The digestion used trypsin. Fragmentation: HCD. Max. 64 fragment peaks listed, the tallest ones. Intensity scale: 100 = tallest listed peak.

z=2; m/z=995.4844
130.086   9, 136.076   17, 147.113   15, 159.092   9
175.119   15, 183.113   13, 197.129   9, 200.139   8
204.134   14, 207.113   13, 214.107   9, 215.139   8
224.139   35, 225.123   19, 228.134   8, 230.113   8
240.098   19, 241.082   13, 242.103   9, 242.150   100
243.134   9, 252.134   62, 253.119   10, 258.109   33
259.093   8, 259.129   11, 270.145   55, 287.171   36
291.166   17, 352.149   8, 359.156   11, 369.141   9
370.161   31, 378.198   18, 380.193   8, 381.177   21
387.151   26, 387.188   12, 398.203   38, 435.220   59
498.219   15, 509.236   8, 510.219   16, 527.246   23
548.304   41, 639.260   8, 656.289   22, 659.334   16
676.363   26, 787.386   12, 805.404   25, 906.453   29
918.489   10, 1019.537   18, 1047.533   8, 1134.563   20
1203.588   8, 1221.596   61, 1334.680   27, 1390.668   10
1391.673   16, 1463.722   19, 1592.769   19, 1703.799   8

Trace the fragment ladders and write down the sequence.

The precursor at m/z 995.4844, charge 2+, has a neutral mass of 1988.954 Da.

y-ion ladder, read starting at the C-terminus, from H2O plus a proton (19.018):
y1 147.113: +128.095 = K
y2 204.134: +57.021 = G
y3 291.166: +87.032 = S
y4 378.198: +87.032 = S
y5 435.220: +57.022 = G
y6 548.304: +113.084 = L/I
y7 676.363: +128.059 = Q
y8 805.404: +129.041 = E
y9 906.453: +101.049 = T
y10 1019.537: +113.084 = L/I
y11 1134.563: +115.026 = D
y12 1221.596: +87.033 = S
y13 1334.680: +113.084 = L/I
y14 1463.722: +129.042 = E
y15 1592.769: +129.047 = E
Gap between the last y ion and the whole peptide (MH+): 397.19 = an unread stretch

b series from the N-terminal end, starting value H+ (1.007):
b 270.145: +269.138 = an unread stretch
b 398.203: +128.058 = Q
b 527.246: +129.043 = E
b 656.289: +129.043 = E

Putting the steps together: <gap 269.138>QEELSDLTEQLGSSGK. This is not a full sequence. I and L are not distinguished.

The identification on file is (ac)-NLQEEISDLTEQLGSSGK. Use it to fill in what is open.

269.138 Da is (ac)-NL, whose residues add up to 269.138.
Whole peptide: calculated 1988.954 Da, measured 1988.954.

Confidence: 99%
Labelled peaks:
y1-NH3 130.086
y1 147.113
int. LT-H2O 197.129
y2 204.134
int. LT 215.139
int. EI-H2O 225.123
int. QE-CO 230.113
int. QE-H2O 240.098
int. EE-H2O 241.082
a2 242.150
int. EI 243.134
b2-H2O 252.134
b2-NH3 253.119
int. QE 258.109
int. EE 259.093
b2 270.145
y3 291.166
int. TEQ 359.156
int. QEE-H2O 369.141
y4 378.198
b3-H2O 380.193
b3-NH3 381.177
int. QEE 387.151
b3 398.203
y5 435.220
b4-H2O 509.236
b4-NH3 510.219
b4 527.246
y6 548.304
b5-NH3 639.260
b5 656.289
y7-NH3 659.334
y7 676.363
y8 805.404
y9 906.453
y10 1019.537
y11 1134.563
y12-H2O 1203.588
y12 1221.596
y13 1334.680
y14 1463.722
y15 1592.769
y16-NH3 1703.799